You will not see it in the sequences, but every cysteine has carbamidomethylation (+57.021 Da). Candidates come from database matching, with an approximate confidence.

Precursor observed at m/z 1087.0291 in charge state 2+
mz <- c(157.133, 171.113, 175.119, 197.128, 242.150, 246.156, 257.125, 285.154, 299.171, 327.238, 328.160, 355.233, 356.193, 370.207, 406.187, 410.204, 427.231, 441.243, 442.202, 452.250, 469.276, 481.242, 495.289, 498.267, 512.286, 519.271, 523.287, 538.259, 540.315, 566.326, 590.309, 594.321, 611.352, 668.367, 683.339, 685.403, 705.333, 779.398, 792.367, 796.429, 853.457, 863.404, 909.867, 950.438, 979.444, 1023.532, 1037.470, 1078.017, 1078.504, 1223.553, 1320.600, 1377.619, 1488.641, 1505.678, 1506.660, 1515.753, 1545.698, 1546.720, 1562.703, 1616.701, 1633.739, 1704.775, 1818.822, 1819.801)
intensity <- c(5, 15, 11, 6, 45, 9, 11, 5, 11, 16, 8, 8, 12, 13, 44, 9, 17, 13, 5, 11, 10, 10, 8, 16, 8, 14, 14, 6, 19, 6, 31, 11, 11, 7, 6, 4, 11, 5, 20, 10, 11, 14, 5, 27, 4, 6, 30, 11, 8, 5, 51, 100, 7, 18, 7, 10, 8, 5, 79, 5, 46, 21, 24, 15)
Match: VAAINAAGQGPWSSASDAICAR (confidence 99%)
Elemental formula: C91H145N29O31S
Calculated monoisotopic mass: 2172.0382 Da
Share of listed intensity explained: 81%
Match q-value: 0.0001
Taxon: Psylliodes chrysocephalus
Order not fixed by the main ion series: V1-A2
Assigned peaks: 175.119 (y_1), 246.156 (y_2), 406.187 (y_3), 519.271 (y_4), 590.309 (y_5), 705.333 (y_6), 792.367 (y_7), 863.404 (y_8), 950.438 (y_9), 1037.470 (y_10), 1223.553 (y_11), 1320.600 (y_12), 1377.619 (y_13), 1505.678 (y_14), 1562.703 (y_15), 1633.739 (y_16), 1704.775 (y_17), 1818.822 (y_18), 171.113 (b_2), 242.150 (b_3), 355.233 (b_4), 469.276 (b_5), 540.315 (b_6), 611.352 (b_7), 668.367 (b_8), 796.429 (b_9), 853.457 (b_10), 1488.641 (y_14-NH3), 1616.701 (y_16-NH3), 452.250 (b_5-NH3), 523.287 (b_6-NH3), 594.321 (b_7-NH3), 779.398 (b_9-NH3), 327.238 (a_4), 1078.017 (parent-H2O++), 1078.504 (parent-NH3++), 257.125 (int. NAA), 299.171 (int. AIN), 328.160 (int. AAGQ), 370.207 (int. AAIN)

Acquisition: Sample species: Psylliodes chrysocephalus. Sample details: material: whole body, adult females (pool of 4). Enzyme: trypsin. Setup: Q Exactive, HCD.